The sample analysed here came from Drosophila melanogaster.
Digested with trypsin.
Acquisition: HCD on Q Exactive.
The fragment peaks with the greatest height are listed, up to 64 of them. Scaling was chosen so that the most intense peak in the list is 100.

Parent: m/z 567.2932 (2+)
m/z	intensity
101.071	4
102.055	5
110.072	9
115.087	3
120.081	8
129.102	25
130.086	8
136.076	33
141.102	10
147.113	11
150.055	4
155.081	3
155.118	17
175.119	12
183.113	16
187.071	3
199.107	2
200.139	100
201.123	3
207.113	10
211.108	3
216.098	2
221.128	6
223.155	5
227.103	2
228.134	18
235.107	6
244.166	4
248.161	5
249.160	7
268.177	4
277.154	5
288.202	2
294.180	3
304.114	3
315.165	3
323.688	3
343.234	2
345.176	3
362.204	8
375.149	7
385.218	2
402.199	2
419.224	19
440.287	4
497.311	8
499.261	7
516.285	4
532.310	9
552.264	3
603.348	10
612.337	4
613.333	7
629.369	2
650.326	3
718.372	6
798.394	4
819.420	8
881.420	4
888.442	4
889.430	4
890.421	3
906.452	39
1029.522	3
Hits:
  NISTDALGNTK: 99%
Mods: none
Formula: C46H80N14O19
Theoretical neutral mass: 1132.5724 Da
Mass error: -0.5 ppm
Intensity explained: 59%
Bonds covered: 9 of 10
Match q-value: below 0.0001
Order taken from the database: N1-I2
Ion assignments: 129.102: y1-H2O+ | 130.086: y1-NH3+ | 147.113: y1+ | 183.113: IS-H2O internal | 187.071: DA internal | 200.139: a2+ | 201.123: IS internal | 211.108: b2-NH3+ | 216.098: NT internal | 228.134: b2+ | 248.161: y2+ | 304.114: STD internal | 315.165: b3+ | 345.176: y3-NH3+ | 362.204: y3+ | 375.149: STDA internal | 402.199: y4-NH3+ | 419.224: y4+ | 532.310: y5+ | 603.348: y6+ | 718.372: y7+ | 819.420: y8+ | 888.442: y9-H2O+ | 889.430: y9-NH3+ | 906.452: y9+